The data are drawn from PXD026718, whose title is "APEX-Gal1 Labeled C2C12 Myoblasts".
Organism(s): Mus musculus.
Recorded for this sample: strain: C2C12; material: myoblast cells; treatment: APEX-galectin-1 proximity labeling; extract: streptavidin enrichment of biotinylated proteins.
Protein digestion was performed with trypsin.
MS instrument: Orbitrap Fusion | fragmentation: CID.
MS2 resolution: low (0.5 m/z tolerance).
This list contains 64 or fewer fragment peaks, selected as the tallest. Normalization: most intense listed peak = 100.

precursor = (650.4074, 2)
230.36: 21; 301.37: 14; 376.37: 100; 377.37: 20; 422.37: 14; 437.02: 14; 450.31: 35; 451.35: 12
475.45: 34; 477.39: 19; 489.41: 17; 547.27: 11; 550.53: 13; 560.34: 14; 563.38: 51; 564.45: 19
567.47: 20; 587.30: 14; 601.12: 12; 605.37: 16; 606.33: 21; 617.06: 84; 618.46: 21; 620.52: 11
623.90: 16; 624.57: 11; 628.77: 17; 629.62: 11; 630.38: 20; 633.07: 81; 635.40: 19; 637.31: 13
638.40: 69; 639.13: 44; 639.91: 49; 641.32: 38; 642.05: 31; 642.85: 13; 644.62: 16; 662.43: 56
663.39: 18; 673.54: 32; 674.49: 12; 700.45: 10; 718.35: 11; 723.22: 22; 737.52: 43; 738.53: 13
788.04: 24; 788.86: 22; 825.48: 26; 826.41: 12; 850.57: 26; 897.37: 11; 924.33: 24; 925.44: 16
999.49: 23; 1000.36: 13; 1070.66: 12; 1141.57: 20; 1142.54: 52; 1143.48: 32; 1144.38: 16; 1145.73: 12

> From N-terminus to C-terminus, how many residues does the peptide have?
The peptide is 7 residues long.

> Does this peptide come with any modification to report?
Yes. What should be reported: a TMT 6/10/11-plex tag on the N-terminus and a TMT 6/10/11-plex tag on K7.

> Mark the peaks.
{"376.37": "y1", "377.37": "y1 isotope", "422.37": "a2", "450.31": "b2", "451.35": "b2 isotope", "475.45": "y2", "563.38": "b3", "564.45": "b3 isotope", "620.52": "y3-H2O", "638.40": "y3", "641.32": "prec-H2O²⁺", "662.43": "b4", "663.39": "b4 isotope", "737.52": "y4", "738.53": "y4 isotope", "825.48": "b5", "826.41": "b5 isotope", "850.57": "y5"}

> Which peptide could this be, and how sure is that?
(tmt)-GYLVYVK(tmt) [95%]

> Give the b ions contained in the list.
b2, b3, b4 and b5.